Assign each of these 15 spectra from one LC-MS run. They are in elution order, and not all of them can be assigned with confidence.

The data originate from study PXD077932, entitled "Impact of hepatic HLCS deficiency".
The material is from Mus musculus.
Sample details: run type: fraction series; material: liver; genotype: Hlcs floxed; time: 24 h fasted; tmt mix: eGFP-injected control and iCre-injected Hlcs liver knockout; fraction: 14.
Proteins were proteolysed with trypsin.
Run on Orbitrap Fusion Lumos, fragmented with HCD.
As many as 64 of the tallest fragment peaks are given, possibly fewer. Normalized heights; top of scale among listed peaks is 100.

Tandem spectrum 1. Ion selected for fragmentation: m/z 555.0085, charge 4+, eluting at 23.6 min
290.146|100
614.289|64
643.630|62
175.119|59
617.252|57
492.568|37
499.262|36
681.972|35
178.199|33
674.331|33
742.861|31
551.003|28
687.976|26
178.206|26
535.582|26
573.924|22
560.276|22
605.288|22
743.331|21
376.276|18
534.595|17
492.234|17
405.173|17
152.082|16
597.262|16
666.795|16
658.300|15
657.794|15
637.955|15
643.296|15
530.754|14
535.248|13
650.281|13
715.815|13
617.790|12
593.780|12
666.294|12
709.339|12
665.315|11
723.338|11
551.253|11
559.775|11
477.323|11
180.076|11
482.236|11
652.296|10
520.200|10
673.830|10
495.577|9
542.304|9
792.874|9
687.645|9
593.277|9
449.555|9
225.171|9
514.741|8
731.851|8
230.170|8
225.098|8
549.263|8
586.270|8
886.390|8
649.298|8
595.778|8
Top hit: RLGGDDEERESSLRPDDDR 99%
Formula: C86H141N31O38
Bond coverage: 12 of 18
Organism: Mus musculus
Measured neutral mass: 2216.005 Da
What each peak is: 175.119 [y1] | 290.146 [y2] | 405.173 [y3] | 520.200 [y4] | 617.252 [y5] | 530.754 [y9++] | 492.234 [y12+++] | 535.248 [y13+++] | 687.645 [y18+++] | 499.262 [b5] | 614.289 [b6] | 743.331 [b7] | 514.741 [b9++] | 666.294 [b12++] | 643.296 [b17+++] | 586.270 [y10-H2O++] | 597.262 [b6-NH3] | 535.582 [y13+++ 13C] | 666.795 [b12++ 13C]

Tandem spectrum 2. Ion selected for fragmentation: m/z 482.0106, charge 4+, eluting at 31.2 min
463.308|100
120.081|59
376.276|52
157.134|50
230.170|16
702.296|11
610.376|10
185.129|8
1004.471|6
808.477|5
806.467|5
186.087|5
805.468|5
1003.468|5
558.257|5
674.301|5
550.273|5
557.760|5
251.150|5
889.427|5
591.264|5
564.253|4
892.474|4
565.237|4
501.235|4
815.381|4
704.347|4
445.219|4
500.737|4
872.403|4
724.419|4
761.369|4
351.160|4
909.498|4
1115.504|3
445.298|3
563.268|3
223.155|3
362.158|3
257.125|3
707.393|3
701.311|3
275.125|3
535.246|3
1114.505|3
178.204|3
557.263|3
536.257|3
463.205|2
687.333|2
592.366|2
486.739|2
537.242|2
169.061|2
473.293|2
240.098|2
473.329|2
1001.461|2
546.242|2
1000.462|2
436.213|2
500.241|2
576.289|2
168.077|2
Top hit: AIQGATSHHLGQNFSK(+229.16) 90%
Formula: C81[13C]4H134N25[15N]O25
Bond coverage: 6 of 15
Organism: Mus musculus
Measured neutral mass: 1924.013 Da
What each peak is: 376.276 [y1] | 463.308 [y2] | 610.376 [y3] | 724.419 [y4] | 909.498 [y6] | 185.129 [b2] | 445.298 [y2-H2O] | 223.155 [y2-H2O++] | 592.366 [y3-H2O] | 707.393 [y4-NH3] | 892.474 [y6-NH3] | 157.134 [a2] | 186.087 [int(QG)] | 251.150 [int(HL)] | 257.125 [int(QGA)] | 275.125 [int(HH)] | 362.158 [int(SHH)] | 463.205 [int(TSHH)] | 120.081 [imm. F] | 230.170 [whole tag]

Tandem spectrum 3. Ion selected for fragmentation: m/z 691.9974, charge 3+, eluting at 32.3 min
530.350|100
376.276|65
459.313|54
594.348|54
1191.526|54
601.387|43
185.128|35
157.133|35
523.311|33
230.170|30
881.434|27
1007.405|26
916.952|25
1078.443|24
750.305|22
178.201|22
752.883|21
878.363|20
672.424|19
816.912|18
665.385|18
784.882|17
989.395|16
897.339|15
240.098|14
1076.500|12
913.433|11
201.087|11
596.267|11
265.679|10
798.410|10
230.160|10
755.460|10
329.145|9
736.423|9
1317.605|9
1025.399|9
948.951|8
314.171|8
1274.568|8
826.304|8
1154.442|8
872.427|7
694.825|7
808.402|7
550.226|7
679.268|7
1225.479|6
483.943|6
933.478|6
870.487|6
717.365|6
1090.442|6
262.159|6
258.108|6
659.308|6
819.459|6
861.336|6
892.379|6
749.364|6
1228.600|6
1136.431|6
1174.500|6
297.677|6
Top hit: LAEQAERYDDMASAM(+15.99)K(+229.16) 95%
Formula: C83[13C]4H141N22[15N]O31S2
Bond coverage: 8 of 15
Organism: Mus musculus
Measured neutral mass: 2072.970 Da
What each peak is: 376.276 [y1] | 523.311 [y2] | 262.159 [y2++] | 594.348 [y3] | 297.677 [y3++] | 185.128 [b2] | 314.171 [b3] | 798.410 [b7] | 1076.500 [b9] | 1191.526 [b10] | 596.267 [b10++] | 459.313 [y2-CH4SO] | 230.160 [y2-CH4SO++] | 530.350 [y3-CH4SO] | 265.679 [y3-CH4SO++] | 819.459 [y6-CH4SO] | 1174.500 [b10-NH3] | 157.133 [a2] | 329.145 [int(AEQ)] | 550.226 [int(RYDD)] | 230.170 [whole tag]

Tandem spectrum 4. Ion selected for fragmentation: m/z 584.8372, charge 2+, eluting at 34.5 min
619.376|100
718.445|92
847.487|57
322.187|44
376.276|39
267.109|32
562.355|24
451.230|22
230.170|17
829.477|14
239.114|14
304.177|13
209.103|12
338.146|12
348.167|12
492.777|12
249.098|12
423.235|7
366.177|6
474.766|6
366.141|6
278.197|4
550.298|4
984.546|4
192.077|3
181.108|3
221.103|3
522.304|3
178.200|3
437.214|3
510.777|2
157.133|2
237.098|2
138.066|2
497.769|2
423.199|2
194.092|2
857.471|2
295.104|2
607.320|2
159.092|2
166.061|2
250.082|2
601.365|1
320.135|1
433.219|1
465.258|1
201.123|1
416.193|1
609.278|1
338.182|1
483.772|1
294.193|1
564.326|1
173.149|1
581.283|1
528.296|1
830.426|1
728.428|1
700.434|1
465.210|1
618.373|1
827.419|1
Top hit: LAHEVGWK(+229.16) 99%
Formula: C52[13C]4H86N13[15N]O13
Bond coverage: 7 of 7
Measured neutral mass: 1167.660 Da
What each peak is: 376.276 [y1] | 562.355 [y2] | 619.376 [y3] | 718.445 [y4] | 847.487 [y5] | 984.546 [y6] | 492.777 [y6++] | 528.296 [y7++] | 322.187 [b3] | 451.230 [b4] | 550.298 [b5] | 607.320 [b6] | 601.365 [y3-H2O] | 700.434 [y4-H2O] | 829.477 [y5-H2O] | 483.772 [y6-H2O++] | 304.177 [b3-H2O] | 433.219 [b4-H2O] | 157.133 [a2] | 294.193 [a3] | 423.235 [a4] | 522.304 [a5] | 181.108 [int(AH-CO)] | 209.103 [int(AH)] | 239.114 [int(HE-CO)] | 249.098 [int(HE-H2O)] | 267.109 [int(HE)] | 320.135 [int(AHE-H2O)] | 338.146 [int(AHE)] | 348.167 [int(HEV-H2O)] | 366.177 [int(HEV)] | 423.199 [int(HEVG)] | 437.214 [int(AHEV)] | 159.092 [imm. W] | 230.170 [whole tag]

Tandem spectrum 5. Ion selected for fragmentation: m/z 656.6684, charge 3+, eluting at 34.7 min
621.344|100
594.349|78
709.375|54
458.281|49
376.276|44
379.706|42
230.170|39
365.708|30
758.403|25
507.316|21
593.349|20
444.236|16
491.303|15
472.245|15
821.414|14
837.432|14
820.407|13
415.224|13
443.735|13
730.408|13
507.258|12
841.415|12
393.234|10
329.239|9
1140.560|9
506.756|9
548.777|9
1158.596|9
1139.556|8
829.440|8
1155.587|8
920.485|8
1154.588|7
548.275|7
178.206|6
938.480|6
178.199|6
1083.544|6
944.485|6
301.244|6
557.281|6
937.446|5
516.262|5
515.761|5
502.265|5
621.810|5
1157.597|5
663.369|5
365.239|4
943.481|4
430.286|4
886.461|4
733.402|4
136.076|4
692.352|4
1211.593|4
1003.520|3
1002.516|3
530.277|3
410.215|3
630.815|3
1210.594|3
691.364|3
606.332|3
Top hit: (+229.16)-VEYHAGGSTQN(+0.98)SMK(+229.16) 99%
Formula: C78[13C]8H136N20[15N]2O28S
Bond coverage: 13 of 13
Organism: Mus musculus
Measured neutral mass: 1966.983 Da
What each peak is: 376.276 [y1] | 507.316 [y2] | 594.349 [y3] | 709.375 [y4] | 837.432 [y5] | 938.480 [y6] | 1139.556 [y9] | 1210.594 [y10] | 329.239 [b1] | 458.281 [b2] | 621.344 [b3] | 758.403 [b4] | 379.706 [b4++] | 829.440 [b5] | 415.224 [b5++] | 886.461 [b6] | 443.735 [b6++] | 943.481 [b7] | 472.245 [b7++] | 515.761 [b8++] | 691.364 [y4-H2O] | 692.352 [y4-NH3] | 820.407 [y5-NH3] | 410.215 [y5-H2O++] | 506.756 [b8-H2O++] | 557.281 [b9-H2O++] | 301.244 [a1] | 430.286 [a2] | 593.349 [a3] | 730.408 [a4] | 136.076 [imm. Y] | 230.170 [whole tag] | 516.262 [b8++ 13C] | 1140.560 [y9 13C] | 1211.593 [y10 13C]

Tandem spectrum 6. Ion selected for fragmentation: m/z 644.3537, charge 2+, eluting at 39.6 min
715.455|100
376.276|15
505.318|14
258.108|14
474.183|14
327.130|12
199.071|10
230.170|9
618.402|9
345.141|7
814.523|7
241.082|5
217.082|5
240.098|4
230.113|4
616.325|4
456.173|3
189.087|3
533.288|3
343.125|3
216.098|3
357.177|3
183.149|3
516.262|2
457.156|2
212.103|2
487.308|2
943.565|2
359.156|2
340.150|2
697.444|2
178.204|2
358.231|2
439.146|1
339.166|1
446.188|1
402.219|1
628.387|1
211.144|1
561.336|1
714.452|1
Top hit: DTQEVPLEK(+229.16) 99%
Formula: C53[13C]4H95N12[15N]O20
Bond coverage: 7 of 8
Measured neutral mass: 1286.693 Da
What each peak is: 376.276 [y1] | 505.318 [y2] | 618.402 [y3] | 715.455 [y4] | 358.231 [y4++] | 814.523 [y5] | 943.565 [y6] | 217.082 [b2] | 345.141 [b3] | 474.183 [b4] | 487.308 [y2-H2O] | 697.444 [y4-H2O] | 199.071 [b2-H2O] | 327.130 [b3-H2O] | 456.173 [b4-H2O] | 457.156 [b4-NH3] | 189.087 [a2] | 446.188 [a4] | 183.149 [int(PL-CO)] | 211.144 [int(PL)] | 212.103 [int(TQ-H2O)] | 230.113 [int(TQ)] | 240.098 [int(QE-H2O)] | 258.108 [int(QE)] | 339.166 [int(QEV-H2O)] | 357.177 [int(QEV)] | 359.156 [int(TQE)] | 230.170 [whole tag]

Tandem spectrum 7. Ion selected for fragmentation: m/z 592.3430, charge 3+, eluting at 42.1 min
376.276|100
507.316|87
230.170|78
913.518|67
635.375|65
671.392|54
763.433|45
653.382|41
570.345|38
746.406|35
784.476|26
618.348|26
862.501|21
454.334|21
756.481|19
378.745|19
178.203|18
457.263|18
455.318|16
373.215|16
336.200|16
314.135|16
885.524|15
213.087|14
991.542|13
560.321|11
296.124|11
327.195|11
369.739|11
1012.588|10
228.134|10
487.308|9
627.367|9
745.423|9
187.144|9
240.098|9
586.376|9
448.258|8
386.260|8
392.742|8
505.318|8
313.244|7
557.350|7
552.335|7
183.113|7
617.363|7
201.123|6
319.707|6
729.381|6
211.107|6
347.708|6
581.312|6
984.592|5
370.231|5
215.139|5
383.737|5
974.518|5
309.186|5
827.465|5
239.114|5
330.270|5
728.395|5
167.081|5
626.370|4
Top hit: K(+229.16)PDTIEVQQMK(+229.16) 98%
Formula: C72[13C]8H137N17[15N]2O23S
Bond coverage: 9 of 10
Measured neutral mass: 1774.007 Da
What each peak is: 376.276 [y1] | 507.316 [y2] | 635.375 [y3] | 763.433 [y4] | 862.501 [y5] | 991.542 [y6] | 455.318 [b2] | 570.345 [b3] | 671.392 [b4] | 336.200 [b4++] | 784.476 [b5] | 392.742 [b5++] | 913.518 [b6] | 457.263 [b6++] | 1012.588 [b7] | 617.363 [y3-H2O] | 618.348 [y3-NH3] | 745.423 [y4-H2O] | 746.406 [y4-NH3] | 974.518 [y6-NH3] | 552.335 [b3-H2O] | 653.382 [b4-H2O] | 327.195 [b4-H2O++] | 383.737 [b5-H2O++] | 448.258 [b6-H2O++] | 330.270 [a1] | 756.481 [a5] | 885.524 [a6] | 984.592 [a7] | 187.144 [int(TI-CO)] | 213.087 [int(PD)] | 215.139 [int(TI)] | 228.134 [int(VQ)] | 296.124 [int(PDT-H2O)] | 314.135 [int(PDT)] | 230.170 [whole tag]

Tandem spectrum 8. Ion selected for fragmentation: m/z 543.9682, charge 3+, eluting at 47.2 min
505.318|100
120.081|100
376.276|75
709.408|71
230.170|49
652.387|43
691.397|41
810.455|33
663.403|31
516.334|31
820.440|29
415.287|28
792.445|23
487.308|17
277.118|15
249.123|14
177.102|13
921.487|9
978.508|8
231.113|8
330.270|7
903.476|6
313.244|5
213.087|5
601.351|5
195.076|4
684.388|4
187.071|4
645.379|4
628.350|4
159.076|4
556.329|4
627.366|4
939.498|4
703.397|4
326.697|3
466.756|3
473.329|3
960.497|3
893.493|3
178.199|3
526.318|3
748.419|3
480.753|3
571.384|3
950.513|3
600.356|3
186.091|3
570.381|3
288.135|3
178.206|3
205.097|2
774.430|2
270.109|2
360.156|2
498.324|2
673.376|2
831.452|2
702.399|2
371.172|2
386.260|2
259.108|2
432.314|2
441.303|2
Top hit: K(+229.16)GEFETGFEK(+229.16) 95%
Formula: C69[13C]8H118N14[15N]2O22
Bond coverage: 7 of 9
Measured neutral mass: 1628.883 Da
What each peak is: 376.276 [y1] | 505.318 [y2] | 652.387 [y3] | 326.697 [y3++] | 709.408 [y4] | 810.455 [y5] | 939.498 [y6] | 415.287 [b2] | 691.397 [b4] | 820.440 [b5] | 921.487 [b6] | 978.508 [b7] | 487.308 [y2-H2O] | 792.445 [y5-H2O] | 526.318 [b3-H2O] | 903.476 [b6-H2O] | 960.497 [b7-H2O] | 480.753 [b7-H2O++] | 330.270 [a1] | 516.334 [a3] | 663.403 [a4] | 893.493 [a6] | 950.513 [a7] | 159.076 [int(TG)] | 177.102 [int(GF-CO)] | 187.071 [int(GE)] | 205.097 [int(GF)] | 249.123 [int(EF-CO)] | 259.108 [int(EF-H2O)] | 277.118 [int(EF)] | 120.081 [imm. F] | 230.170 [whole tag]

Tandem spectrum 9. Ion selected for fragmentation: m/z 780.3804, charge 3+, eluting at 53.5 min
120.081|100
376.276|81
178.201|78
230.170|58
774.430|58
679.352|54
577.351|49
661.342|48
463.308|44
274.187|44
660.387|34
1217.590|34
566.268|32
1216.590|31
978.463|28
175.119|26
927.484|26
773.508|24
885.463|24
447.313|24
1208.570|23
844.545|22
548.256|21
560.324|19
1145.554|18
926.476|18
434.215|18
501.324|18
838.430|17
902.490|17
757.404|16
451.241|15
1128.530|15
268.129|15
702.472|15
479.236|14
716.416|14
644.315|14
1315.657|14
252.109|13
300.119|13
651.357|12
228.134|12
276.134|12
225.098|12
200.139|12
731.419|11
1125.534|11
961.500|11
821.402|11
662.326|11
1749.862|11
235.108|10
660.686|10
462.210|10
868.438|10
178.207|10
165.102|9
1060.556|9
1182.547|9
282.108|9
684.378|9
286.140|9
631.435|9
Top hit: NLNHSLPSDFTFQNM(+15.99)NSK(+229.16) 99%
Formula: C98[13C]4H156N27[15N]O33S
Bond coverage: 10 of 17
Organism: Mus musculus
Measured neutral mass: 2338.119 Da
What each peak is: 376.276 [y1] | 463.308 [y2] | 577.351 [y3] | 838.430 [y5] | 228.134 [b2] | 479.236 [b4] | 566.268 [b5] | 679.352 [b6] | 978.463 [b9] | 1125.534 [b10] | 560.324 [y3-NH3] | 660.387 [y4-CH4SO] | 774.430 [y5-CH4SO] | 821.402 [y5-NH3] | 902.490 [y6-CH4SO] | 462.210 [b4-NH3] | 548.256 [b5-H2O] | 661.342 [b6-H2O] | 662.326 [b6-NH3] | 1208.570 [b11-H2O] | 200.139 [a2] | 451.241 [a4] | 651.357 [a6] | 225.098 [int(HS)] | 252.109 [int(NH)] | 276.134 [int(FQ)] | 282.108 [int(PSD-H2O)] | 300.119 [int(PSD)] | 120.081 [imm. F] | 230.170 [whole tag]

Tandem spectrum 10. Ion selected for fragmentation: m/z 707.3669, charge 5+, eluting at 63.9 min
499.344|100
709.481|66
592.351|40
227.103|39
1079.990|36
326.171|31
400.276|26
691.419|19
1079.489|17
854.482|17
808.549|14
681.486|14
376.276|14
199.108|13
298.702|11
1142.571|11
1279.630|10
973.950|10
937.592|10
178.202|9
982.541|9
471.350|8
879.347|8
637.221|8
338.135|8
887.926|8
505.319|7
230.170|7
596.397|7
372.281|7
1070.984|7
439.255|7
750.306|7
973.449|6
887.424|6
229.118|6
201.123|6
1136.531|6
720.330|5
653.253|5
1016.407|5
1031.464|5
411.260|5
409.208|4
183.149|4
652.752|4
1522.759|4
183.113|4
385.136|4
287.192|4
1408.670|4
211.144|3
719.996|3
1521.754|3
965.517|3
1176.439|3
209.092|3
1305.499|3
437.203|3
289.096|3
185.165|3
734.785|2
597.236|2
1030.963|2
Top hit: (+229.16)-GLVPIVEPEVLPDGDHDLEHC(+57.02)QYVSEK(+229.16) 99%
Formula: C151[13C]8H248N36[15N]2O50S
Bond coverage: 21 of 26
Organism: Mus musculus
Measured neutral mass: 3531.798 Da
What each peak is: 376.276 [y1] | 505.319 [y2] | 592.351 [y3] | 691.419 [y4] | 854.482 [y5] | 982.541 [y6] | 1142.571 [y7] | 1279.630 [y8] | 1408.670 [y9] | 1521.754 [y10] | 887.424 [y12++] | 973.449 [y14++] | 1030.963 [y15++] | 1079.489 [y16++] | 719.996 [y16+++] | 287.192 [b1] | 400.276 [b2] | 499.344 [b3] | 596.397 [b4] | 709.481 [b5] | 808.549 [b6] | 937.592 [b7] | 965.517 [y6-NH3] | 1070.984 [y16-NH3++] | 372.281 [a2] | 471.350 [a3] | 681.486 [a5] | 183.149 [int(PI-CO)] | 199.108 [int(EP-CO)] | 201.123 [int(VE-CO)] | 209.092 [int(EP-H2O)] | 211.144 [int(PI)] | 227.103 [int(EP)] | 229.118 [int(VE)] | 289.096 [int(C(+57.02)Q)] | 326.171 [int(VEP)] | 385.136 [int(PDGD)] | 439.255 [int(PIVE)] | 637.221 [int(PDGDHD)] | 230.170 [whole tag] | 720.330 [y16+++ 13C] | 887.926 [y12++ 13C] | 973.950 [y14++ 13C] | 1031.464 [y15++ 13C] | 1079.990 [y16++ 13C] | 1522.759 [y10 13C]

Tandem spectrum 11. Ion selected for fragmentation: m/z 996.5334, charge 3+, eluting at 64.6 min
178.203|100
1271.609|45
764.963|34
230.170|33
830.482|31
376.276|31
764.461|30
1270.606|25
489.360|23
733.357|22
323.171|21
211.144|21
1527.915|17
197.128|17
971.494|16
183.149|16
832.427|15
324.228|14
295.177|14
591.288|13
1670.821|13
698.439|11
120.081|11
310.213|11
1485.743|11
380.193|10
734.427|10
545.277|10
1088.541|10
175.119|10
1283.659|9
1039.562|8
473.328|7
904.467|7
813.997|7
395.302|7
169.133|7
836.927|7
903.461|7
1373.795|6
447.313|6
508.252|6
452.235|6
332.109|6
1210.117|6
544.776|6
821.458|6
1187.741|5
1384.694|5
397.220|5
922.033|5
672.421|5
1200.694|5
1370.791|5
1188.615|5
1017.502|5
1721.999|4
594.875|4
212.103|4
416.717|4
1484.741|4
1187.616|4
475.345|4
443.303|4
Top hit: VPLLFSDEEDSEVPSGVK(+229.16)PEDLK(+229.16) 90%
Formula: C128[13C]8H217N27[15N]2O45
Bond coverage: 10 of 22
Organism: Mus musculus
Measured neutral mass: 2986.578 Da
What each peak is: 376.276 [y1] | 489.360 [y2] | 830.482 [y5] | 1187.741 [y6] | 672.421 [y8++] | 1527.915 [y10] | 764.461 [y10++] | 813.997 [y11++] | 922.033 [y13++] | 197.128 [b2] | 310.213 [b3] | 169.133 [a2] | 324.228 [int(PLL)] | 332.109 [int(SDE)] | 698.439 [int(PSGVK(+229.16))] | 120.081 [imm. F] | 230.170 [whole tag] | 764.963 [y10++ 13C]

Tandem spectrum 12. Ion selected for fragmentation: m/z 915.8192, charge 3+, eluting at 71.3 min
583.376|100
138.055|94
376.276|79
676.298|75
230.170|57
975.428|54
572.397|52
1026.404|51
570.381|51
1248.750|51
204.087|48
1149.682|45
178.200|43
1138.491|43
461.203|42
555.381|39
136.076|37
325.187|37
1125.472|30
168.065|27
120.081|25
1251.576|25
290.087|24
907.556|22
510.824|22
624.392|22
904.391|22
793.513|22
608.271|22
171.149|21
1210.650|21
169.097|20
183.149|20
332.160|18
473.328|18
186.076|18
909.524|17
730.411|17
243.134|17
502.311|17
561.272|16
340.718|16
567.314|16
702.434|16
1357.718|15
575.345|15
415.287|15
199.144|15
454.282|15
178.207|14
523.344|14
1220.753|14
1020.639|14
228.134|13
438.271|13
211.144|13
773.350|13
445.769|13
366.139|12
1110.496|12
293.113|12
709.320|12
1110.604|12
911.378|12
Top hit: K(+229.16)GPAPLNLEVPAYEFTSDDVVVVG 50% or (+229.16)-KGPAPLNLEVPAYEFTSDDVVVVG 20%
The fragments leave the site open.
Measured neutral mass: 2744.436 Da
What each peak is, assuming the first: 415.287 [b2] | 583.376 [b4] | 340.718 [b5++] | 793.513 [b6] | 907.556 [b7] | 454.282 [b7++] | 1020.639 [b8] | 510.824 [b8++] | 1149.682 [b9] | 575.345 [b9++] | 1248.750 [b10] | 199.144 [b2-H2O++] | 445.769 [b7-NH3++] | 502.311 [b8-NH3++] | 555.381 [a4] | 1220.753 [a10] | 325.187 [int(PLN)] | 332.160 [int(PAY)] | 438.271 [int(PLNL)] | 461.203 [int(PAYE)] | 567.314 [int(PLNLE)] | 608.271 [int(PAYEF)] | 709.320 [int(PAYEFT)] | 120.081 [imm. F] | 136.076 [imm. Y] | 230.170 [whole tag]

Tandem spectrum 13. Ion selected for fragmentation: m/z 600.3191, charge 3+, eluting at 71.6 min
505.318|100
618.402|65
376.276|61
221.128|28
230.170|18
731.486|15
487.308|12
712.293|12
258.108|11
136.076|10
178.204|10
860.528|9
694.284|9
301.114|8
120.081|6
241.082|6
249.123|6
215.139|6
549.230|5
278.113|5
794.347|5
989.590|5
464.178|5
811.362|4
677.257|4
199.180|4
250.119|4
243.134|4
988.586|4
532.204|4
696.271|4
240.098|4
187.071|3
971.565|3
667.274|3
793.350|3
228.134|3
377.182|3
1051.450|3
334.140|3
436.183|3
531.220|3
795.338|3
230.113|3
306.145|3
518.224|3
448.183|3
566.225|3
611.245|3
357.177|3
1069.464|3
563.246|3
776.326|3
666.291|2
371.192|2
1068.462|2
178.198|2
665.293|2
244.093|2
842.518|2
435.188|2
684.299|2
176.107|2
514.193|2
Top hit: TFGENYVQELLEK(+229.16) 99%
Formula: C79[13C]4H128N17[15N]O26
Bond coverage: 11 of 12
Organism: Mus musculus
Measured neutral mass: 1797.935 Da
What each peak is: 376.276 [y1] | 505.318 [y2] | 618.402 [y3] | 731.486 [y4] | 860.528 [y5] | 988.586 [y6] | 249.123 [b2] | 306.145 [b3] | 435.188 [b4] | 549.230 [b5] | 712.293 [b6] | 811.362 [b7] | 1068.462 [b9] | 487.308 [y2-H2O] | 842.518 [y5-H2O] | 971.565 [y6-NH3] | 531.220 [b5-H2O] | 532.204 [b5-NH3] | 694.284 [b6-H2O] | 793.350 [b7-H2O] | 221.128 [a2] | 684.299 [a6] | 187.071 [int(GE)] | 215.139 [int(EL-CO)] | 228.134 [int(VQ)] | 230.113 [int(QE-CO)] | 240.098 [int(QE-H2O)] | 243.134 [int(EL)] | 244.093 [int(EN)] | 250.119 [int(NY-CO)] | 258.108 [int(QE)] | 278.113 [int(NY)] | 301.114 [int(GEN)] | 334.140 [int(FGE)] | 357.177 [int(VQE)] | 371.192 [int(QEL)] | 377.182 [int(NYV)] | 448.183 [int(FGEN)] | 464.178 [int(GENY)] | 120.081 [imm. F] | 136.076 [imm. Y] | 230.170 [whole tag] | 1069.464 [b9 13C]

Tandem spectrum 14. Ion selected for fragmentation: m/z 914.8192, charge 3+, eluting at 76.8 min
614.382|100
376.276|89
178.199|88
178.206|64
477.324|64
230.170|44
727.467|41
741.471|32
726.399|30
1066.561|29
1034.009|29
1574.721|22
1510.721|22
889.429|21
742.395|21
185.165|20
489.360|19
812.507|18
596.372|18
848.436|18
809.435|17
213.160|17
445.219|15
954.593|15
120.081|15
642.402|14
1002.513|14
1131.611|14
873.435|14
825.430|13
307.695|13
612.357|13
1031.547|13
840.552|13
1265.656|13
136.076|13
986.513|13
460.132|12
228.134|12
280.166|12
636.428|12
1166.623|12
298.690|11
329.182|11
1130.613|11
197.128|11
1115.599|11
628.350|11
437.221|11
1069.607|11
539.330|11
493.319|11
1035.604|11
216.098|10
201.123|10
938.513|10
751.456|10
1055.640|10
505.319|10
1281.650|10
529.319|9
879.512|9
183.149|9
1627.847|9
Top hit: (+229.16)-DGP(+15.99)LNM(+15.99)ILDDGGDLTNLIHTK(+229.16) 65%
Measured neutral mass: 2741.436 Da
What each peak is: 376.276 [y1] | 477.324 [y2] | 614.382 [y3] | 307.695 [y3++] | 727.467 [y4] | 840.552 [y5] | 954.593 [y6] | 1055.640 [y7] | 1627.847 [y13] | 628.350 [b4] | 742.395 [b5] | 889.429 [b6] | 1002.513 [b7] | 1115.599 [b8] | 1574.721 [b13] | 596.372 [y3-H2O] | 298.690 [y3-H2O++] | 825.430 [b6-CH4SO] | 938.513 [b7-CH4SO] | 1166.623 [b9-CH4SO] | 1281.650 [b10-CH4SO] | 1510.721 [b13-CH4SO] | 329.182 [int(LTN)] | 230.170 [whole tag]

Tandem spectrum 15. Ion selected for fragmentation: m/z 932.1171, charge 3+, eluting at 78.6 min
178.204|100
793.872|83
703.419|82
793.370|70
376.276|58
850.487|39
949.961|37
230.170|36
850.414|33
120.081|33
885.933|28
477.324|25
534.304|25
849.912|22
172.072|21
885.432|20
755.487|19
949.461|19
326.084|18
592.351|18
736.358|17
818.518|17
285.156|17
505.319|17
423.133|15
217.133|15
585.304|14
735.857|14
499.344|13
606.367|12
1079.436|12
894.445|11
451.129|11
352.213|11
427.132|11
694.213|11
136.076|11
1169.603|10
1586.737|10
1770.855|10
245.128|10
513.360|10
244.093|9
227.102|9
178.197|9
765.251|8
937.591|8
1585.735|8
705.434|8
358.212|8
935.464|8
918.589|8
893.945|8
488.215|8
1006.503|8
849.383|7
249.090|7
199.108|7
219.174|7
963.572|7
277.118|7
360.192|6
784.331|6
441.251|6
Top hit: (+229.16)-GREPEEIEWDDLAQLPFLTM(+15.99)C(+57.02) 85%
Formula: C120[13C]4H189N28[15N]O40S2
Bond coverage: 9 of 20
Organism: Mus musculus
Measured neutral mass: 2793.329 Da
What each peak is: 326.084 [y2] | 427.132 [y3] | 784.331 [y6] | 1169.603 [b8] | 585.304 [b8++] | 735.857 [b10++] | 1585.735 [b11] | 793.370 [b11++] | 849.912 [b12++] | 885.432 [b13++] | 949.461 [b14++] | 120.081 [imm. F] | 230.170 [whole tag] | 736.358 [b10++ 13C] | 793.872 [b11++ 13C] | 850.414 [b12++ 13C] | 885.933 [b13++ 13C] | 949.961 [b14++ 13C] | 1586.737 [b11 13C]